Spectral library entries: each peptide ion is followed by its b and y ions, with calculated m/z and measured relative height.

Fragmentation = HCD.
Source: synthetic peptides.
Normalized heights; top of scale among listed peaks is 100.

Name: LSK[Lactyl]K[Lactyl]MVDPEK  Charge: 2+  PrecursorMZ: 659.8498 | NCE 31
147.113 29 y1
201.123 15 b2
276.155 13 y2
373.208 100 y3
401.239 19 b3
416.236 1 b6^2
459.734 1 y7^2
473.749 1 b7^2
488.235 31 y4
559.792 15 y8^2
587.304 21 y5
601.356 9 b4
603.308 7 y9^2
718.344 38 y6
732.396 5 b5
831.464 1 b6
918.460 41 y7
946.491 3 b7
1118.576 16 y8
1205.608 20 y9

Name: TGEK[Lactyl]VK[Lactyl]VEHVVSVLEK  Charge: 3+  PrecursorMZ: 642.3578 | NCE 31
147.113 23 y1
159.076 100 b2
276.155 9 y2
288.119 11 b3
389.239 9 y3
394.213 3 b6^2
443.748 3 b7^2
455.771 5 y8^2
488.235 6 b4
508.269 1 b8^2
520.293 3 y9^2
569.827 6 y10^2
575.340 2 y5
576.798 6 b9^2
587.304 4 b5
669.885 25 y11^2
674.408 8 y6
719.419 17 y12^2
773.477 11 y7
787.420 3 b6
819.477 16 y13^2
883.999 5 y14^2
910.536 4 y8
912.509 7 y15^2
1015.531 1 b8
1039.578 2 y9
1138.647 8 y10
1338.763 3 y11
1350.726 1 b11

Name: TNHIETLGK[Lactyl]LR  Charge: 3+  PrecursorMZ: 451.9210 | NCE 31
175.119 73 y1
216.098 1 b2
233.624 2 b4^2
244.663 8 y3^2
273.174 6 y4^2
288.203 60 y2
348.669 2 b6^2
353.157 13 b3
380.240 1 y6^2
405.211 7 b7^2
466.241 15 b4
488.319 46 y3
545.341 65 y4
569.833 2 y9^2
590.322 100 b10^2
595.283 13 b5
658.425 18 y5
696.331 11 b6
759.472 3 y6
1066.553 1 b9

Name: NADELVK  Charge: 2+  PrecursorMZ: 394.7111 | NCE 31
147.113 100 y1
186.087 39 b2
246.181 39 y2
302.171 3 y5^2
359.265 23 y3
430.157 4 b4
488.308 27 y4
543.241 2 b5
603.335 77 y5
642.309 2 b6
674.372 35 y6

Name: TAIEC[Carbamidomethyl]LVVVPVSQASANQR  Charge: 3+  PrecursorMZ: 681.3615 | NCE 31
173.092 21 b2
175.119 60 y1
286.176 6 b3
288.148 10 y5^2
303.178 10 y2
415.219 12 b4
417.220 15 y3
431.212 10 y8^2
488.258 34 y4
529.273 41 y10^2
575.290 82 y5
578.807 6 y11^2
646.327 57 y6
688.333 21 b6
774.385 57 y7
787.402 53 b7
861.417 86 y8
886.470 37 b8
960.486 20 y9
985.539 10 b9
1057.538 100 y10
1156.607 2 y11
1255.675 9 y12

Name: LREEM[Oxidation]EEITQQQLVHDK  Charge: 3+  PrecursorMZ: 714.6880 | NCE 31
147.113 100 y1
200.103 5 y3^2
262.140 26 y2
306.179 42 y5^2
399.199 60 y3
399.235 12 b3
402.681 23 b6^2
467.203 44 b7^2
498.267 98 y4
548.791 11 y9^2
574.269 45 b9^2
611.351 18 y5
638.298 1 b10^2
675.313 29 b5
702.327 50 b11^2
734.376 10 y12^2
739.410 18 y6
804.356 28 b6
867.468 32 y7
933.398 54 b7
995.527 24 y8
998.476 19 b16^2
1046.482 33 b8
1096.575 32 y9
1147.530 31 b9

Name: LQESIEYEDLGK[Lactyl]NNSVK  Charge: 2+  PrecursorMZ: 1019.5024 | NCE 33
147.113 15 y1
242.150 100 b2
246.181 6 y2
333.213 11 y3
371.193 33 b3
447.256 21 y4
458.225 26 b4
561.299 38 y5
761.415 14 y6
818.437 51 y7
931.521 37 y8
1046.548 32 y9
1175.590 34 y10
1338.654 42 y11
1467.696 51 y12
1580.780 14 y13
1667.812 13 y14

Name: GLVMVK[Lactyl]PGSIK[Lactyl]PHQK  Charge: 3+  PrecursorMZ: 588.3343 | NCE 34
138.089 1 y2^2
147.113 4 y1
171.113 22 b2
255.145 2 y4^2
270.181 19 b3
275.171 7 y2
355.203 4 y5^2
401.222 2 b4
411.745 1 y6^2
412.230 6 y3
455.261 2 y7^2
483.772 1 y8^2
500.290 1 b5
509.283 42 y4
532.298 31 y9^2
632.356 21 y10^2
681.891 1 y11^2
700.406 1 b6
709.399 10 y5
747.411 1 y12^2
822.483 5 y6
909.515 5 y7
966.537 11 y8
1063.589 100 y9
1263.706 4 y10
1362.774 1 y11

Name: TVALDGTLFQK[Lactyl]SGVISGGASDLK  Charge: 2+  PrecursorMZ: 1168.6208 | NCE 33
147.113 26 y1
201.123 80 b2
260.197 27 y2
272.160 74 b3
375.224 17 y3
385.245 14 b4
462.256 17 y4
590.314 18 y6
647.336 37 y7
734.368 100 y8
847.452 64 y9
1003.542 50 y11
1090.574 85 y12
1290.690 52 y13
1418.749 19 y14
1565.817 43 y15
1678.901 17 y16

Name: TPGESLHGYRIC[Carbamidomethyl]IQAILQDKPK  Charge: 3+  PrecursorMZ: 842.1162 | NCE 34
147.113 16 y1
199.108 25 b2
244.147 2 y4^2
244.166 100 y2
256.129 5 b3
472.204 2 b5
549.770 2 b10^2
585.288 3 b6
615.346 33 y5
841.514 67 y7
1098.533 18 b10

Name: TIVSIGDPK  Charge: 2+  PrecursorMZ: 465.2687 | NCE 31
147.113 7 y1
215.139 60 b2
244.166 100 y2
265.153 1 y5^2
308.669 1 y6^2
314.207 6 b3
359.193 2 y3
401.239 3 b4
416.214 8 y4
514.324 1 b5
529.298 9 y5
616.330 35 y6
686.372 1 b7
715.398 72 y7
783.425 1 b8
828.483 1 y8